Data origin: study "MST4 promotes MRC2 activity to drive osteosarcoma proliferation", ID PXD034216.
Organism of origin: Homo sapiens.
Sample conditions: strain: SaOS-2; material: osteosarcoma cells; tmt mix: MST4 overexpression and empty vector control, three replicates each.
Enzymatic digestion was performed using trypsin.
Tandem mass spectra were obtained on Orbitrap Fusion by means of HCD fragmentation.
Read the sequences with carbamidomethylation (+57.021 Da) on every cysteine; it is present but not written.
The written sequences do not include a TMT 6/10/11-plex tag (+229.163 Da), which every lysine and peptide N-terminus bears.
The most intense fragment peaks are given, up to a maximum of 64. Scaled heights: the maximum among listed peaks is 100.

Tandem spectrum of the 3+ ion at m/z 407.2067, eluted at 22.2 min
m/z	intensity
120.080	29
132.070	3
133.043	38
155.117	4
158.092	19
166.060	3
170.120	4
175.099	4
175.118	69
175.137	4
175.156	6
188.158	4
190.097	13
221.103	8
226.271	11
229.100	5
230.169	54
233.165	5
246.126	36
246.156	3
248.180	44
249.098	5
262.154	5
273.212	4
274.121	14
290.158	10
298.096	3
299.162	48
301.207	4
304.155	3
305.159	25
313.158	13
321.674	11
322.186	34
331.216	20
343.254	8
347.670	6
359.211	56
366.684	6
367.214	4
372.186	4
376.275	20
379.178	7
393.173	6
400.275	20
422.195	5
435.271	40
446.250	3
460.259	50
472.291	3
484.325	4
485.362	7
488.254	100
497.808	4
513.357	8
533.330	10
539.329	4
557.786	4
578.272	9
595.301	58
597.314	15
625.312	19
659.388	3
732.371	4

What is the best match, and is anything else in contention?
EEHCIFR (secure)

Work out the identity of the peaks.
175.118 [y1 +R]; 322.186 [y2 +F]; 435.271 [y3 +I]; 595.301 [y4 +C]; 366.684 [y5++ +H]; 359.211 [b1 +E]; 488.254 [b2 +E]; 625.312 [b3 +H]; 313.158 [b3++]; 393.173 [b4++ +C]; 158.092 [y1-NH3]; 305.159 [y2-NH3]; 578.272 [y4-NH3]; 422.195 [y6-H2O++]; 304.155 [b3-H2O++]; 331.216 [a1]; 460.259 [a2]; 597.314 [a3]; 246.126 [internal-CI-CO]; 274.121 [internal-CI]; 298.096 [internal-HC]; 120.080 [immonium F]; 133.043 [immonium C(cam)]; 230.169 [intact tag]

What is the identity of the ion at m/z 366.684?
The signal at m/z 366.684 corresponds to y5++, namely the last 5 residues (HCIFR), charge 2+.